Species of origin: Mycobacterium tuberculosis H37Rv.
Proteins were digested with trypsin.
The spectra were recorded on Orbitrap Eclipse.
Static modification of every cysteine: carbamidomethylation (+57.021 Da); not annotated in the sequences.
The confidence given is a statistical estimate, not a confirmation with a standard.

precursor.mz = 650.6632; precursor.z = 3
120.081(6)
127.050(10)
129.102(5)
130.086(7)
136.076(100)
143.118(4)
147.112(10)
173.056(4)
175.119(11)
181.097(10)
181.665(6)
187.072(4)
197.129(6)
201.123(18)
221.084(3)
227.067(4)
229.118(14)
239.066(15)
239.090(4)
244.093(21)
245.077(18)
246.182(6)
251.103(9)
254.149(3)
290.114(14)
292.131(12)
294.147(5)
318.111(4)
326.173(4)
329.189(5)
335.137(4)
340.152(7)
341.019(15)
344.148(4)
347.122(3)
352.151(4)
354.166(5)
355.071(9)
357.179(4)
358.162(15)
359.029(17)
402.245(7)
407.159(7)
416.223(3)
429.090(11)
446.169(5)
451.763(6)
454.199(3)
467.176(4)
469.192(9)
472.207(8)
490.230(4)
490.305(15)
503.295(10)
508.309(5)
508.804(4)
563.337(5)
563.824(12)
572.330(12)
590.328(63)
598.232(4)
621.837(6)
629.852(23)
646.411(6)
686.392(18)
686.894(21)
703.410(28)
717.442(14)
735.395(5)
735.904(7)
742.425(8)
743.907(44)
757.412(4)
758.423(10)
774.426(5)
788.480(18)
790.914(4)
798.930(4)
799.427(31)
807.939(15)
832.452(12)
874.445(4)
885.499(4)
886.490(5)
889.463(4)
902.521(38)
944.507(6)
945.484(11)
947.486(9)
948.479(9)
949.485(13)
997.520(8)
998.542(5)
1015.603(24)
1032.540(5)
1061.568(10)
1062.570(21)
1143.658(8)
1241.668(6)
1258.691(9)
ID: GDYQDLDQLNAARPFVK
Match probability: 99%
Formula: C86H132N24O28 | Theoretical neutral mass: 1948.9643 Da | Precursor mass error: +1.8 ppm | Intensity explained: 52% | Bonds covered: 15 of 16 | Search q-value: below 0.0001 | Species: Mycobacterium tuberculosis | Observed mass: 1948.968 Da | Residues the ladder does not order: G1-D2
Peak assignments:
- 147.11: y1
- 246.18: y2
- 197.13: y3++
- 490.31: y4
- 646.41: y5
- 717.44: y6
- 788.48: y7
- 902.52: y8
- 451.76: y8++
- 1015.60: y9
- 508.31: y9++
- 1143.66: y10
- 572.33: y10++
- 1258.69: y11
- 629.85: y11++
- 686.39: y12++
- 743.91: y13++
- 807.94: y14++
- 889.46: y15++
- 173.06: b2
- 129.10: y1-H2O
- 130.09: y1-NH3
- 885.50: y8-NH3
- 563.82: y10-NH3++
- 1241.67: y11-NH3
- 735.40: y13-NH3++
- 798.93: y14-H2O++
- 799.43: y14-NH3++
- 318.11: b3-H2O
- 446.17: b4-H2O
- 201.12: int DL-CO
- 229.12: int DL
- 244.09: int QD
- 292.13: int YQ
- 344.15: int DLD
- 357.18: int QDL
- 407.16: int DYQ
- 472.21: int QDLD
- 120.08: F immonium
- 136.08: Y immonium
- 686.89: y12++ isotope